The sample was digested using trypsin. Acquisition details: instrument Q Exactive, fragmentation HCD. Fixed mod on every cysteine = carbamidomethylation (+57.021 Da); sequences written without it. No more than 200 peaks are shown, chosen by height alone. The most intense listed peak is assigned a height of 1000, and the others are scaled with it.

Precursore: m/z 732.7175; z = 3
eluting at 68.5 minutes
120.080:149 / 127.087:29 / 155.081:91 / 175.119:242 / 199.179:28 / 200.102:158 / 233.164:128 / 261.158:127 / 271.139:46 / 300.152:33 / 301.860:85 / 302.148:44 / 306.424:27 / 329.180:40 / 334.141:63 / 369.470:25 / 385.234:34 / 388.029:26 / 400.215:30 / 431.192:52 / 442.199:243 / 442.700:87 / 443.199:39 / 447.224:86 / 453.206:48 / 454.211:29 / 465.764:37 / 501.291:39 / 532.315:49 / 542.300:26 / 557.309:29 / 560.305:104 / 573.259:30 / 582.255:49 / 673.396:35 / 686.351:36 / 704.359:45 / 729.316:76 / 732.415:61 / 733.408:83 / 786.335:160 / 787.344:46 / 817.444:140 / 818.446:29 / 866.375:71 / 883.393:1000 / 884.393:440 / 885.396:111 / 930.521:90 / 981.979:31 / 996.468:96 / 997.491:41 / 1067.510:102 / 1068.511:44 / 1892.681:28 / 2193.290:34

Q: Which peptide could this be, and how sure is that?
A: IFADLLSGLAQALPGFEYDR (0.99)

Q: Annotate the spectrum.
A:
* 175.119 = y1 +R
* 453.206 = y3 +YD
* 582.255 = y4 +E
* 729.316 = y5 +F
* 786.335 = y6 +G
* 883.393 = y7 +P
* 442.199 = y7(2+)
* 996.468 = y8 +L
* 1067.510 = y9 +A
* 261.158 = b2 +IF
* 447.224 = b4 +AD
* 560.305 = b5 +L
* 673.396 = b6 +L
* 817.444 = b8 +SG
* 930.521 = b9 +L
* 866.375 = y7-17
* 542.300 = b5-18
* 233.164 = a2
* 127.087 = int(PG-28)
* 155.081 = int(PG)
* 200.102 = int(AQ)
* 271.139 = int(AQA)
* 300.152 = int(ADL)
* 302.148 = int(PGF)
* 329.180 = int(SGLA)
* 431.192 = int(PGFE)
* 120.080 = imm F
* 442.700 = y7(2+) iso1
* 443.199 = y7(2+) iso2
* 454.211 = y3 iso1
* 787.344 = y6 iso1
* 818.446 = b8 iso1
* 884.393 = y7 iso1
* 885.396 = y7 iso2
* 1068.511 = y9 iso1

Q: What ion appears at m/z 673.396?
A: m/z 673.396 = b6; the first 6 residues (IFADLL), charge 1+.

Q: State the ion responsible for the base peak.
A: The signal at m/z 883.393 is annotated y7: the last 7 residues (PGFEYDR), charge 1+.

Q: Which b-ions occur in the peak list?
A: b2, b4, b5, b6, b8 and b9.